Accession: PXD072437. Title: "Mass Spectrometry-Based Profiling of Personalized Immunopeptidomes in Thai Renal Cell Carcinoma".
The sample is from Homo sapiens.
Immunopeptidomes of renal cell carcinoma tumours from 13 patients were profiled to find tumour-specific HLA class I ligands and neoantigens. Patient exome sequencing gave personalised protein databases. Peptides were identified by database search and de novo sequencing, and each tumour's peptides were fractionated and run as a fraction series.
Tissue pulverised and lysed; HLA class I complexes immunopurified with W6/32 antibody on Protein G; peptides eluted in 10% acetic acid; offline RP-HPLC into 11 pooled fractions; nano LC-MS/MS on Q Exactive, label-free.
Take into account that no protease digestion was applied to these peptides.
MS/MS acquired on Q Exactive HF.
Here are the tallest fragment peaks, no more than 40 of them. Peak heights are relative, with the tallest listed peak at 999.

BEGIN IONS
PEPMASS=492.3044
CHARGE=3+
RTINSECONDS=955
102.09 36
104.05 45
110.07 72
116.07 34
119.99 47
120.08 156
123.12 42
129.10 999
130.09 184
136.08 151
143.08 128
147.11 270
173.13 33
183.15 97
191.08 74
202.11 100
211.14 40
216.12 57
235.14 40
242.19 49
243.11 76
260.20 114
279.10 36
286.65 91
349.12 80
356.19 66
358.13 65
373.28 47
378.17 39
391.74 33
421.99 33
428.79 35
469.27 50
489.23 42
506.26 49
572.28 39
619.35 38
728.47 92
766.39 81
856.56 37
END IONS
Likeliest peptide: KVYDLKNQIILK
Probability correct: 99%
Runners-up: none in contention
PTMs: none | Elemental formula: C69H119N17O18 | Error: -0.4 ppm | Backbone bonds with an ion: 6 of 11 | Protein match: (E3-independent) E2 ubiquitin-conjugating enzyme (UBE2O, Q9C0C9) | Location: 212-223 | Taxon: Homo sapiens | Observed mass: 1473.891 Da | Stretches of unproven order: K1-D4, N7-I9
Peak labels: y1 147.11, y2 260.20, y3 373.28, y6 728.47, y7 856.56, y7++ 428.79, b4 506.26, b5 619.35, y1-H2O 129.10, y1-NH3 130.09, y2-H2O 242.19, b2-NH3 211.14, b4-NH3 489.23, int(NQI) 356.19, int(VYD) 378.17, int(NQII) 469.27, imm(Y) 136.08